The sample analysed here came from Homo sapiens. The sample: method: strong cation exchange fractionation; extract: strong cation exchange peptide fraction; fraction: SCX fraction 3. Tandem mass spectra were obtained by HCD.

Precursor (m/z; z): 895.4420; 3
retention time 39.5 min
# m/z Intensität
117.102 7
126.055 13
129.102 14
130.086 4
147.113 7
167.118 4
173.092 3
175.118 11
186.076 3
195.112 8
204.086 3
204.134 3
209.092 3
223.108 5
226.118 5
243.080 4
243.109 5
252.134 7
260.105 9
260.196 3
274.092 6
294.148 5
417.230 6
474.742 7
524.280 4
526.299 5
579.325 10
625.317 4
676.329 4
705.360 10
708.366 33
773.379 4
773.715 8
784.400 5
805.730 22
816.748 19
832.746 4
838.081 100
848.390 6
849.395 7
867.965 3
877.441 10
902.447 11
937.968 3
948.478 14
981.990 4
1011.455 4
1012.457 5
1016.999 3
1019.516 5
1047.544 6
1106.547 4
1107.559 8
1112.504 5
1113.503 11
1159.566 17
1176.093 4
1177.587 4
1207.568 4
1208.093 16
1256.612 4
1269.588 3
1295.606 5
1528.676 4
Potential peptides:
1. ATPPPSTASAPAAVNSSASADKPLSNM(ox)K (prob. 0.99)
Modifications: oxidation on M27
Theoretical neutral mass: 2683.3123 Da
Share of listed intensity explained: 50%
From protein: Poly [ADP-ribose] polymerase 1 (PARP1, P09874)
Residues: 367-394
Fragment assignments: 129.10 [y1-H2O] | 130.09 [y1-NH3] | 147.11 [y1] | 173.09 [b2] | 252.13 [b3-H2O] | 294.15 [y2] | 417.23 [y7^2+] | 474.74 [y8^2+] | 676.33 [y13^2+] | 705.36 [y6] | 805.73 [y25^3+] | 838.08 [y26^3+] | 902.45 [y18^2+] | 937.97 [y19^2+] | 948.48 [y8] | 1017.00 [y21^2+] | 1019.52 [y9] | 1106.55 [y10] | 1159.57 [y24^2+] | 1176.09 [y25-CH4SO^2+] | 1177.59 [y11] | 1208.09 [y25^2+] | 1256.61 [y26^2+]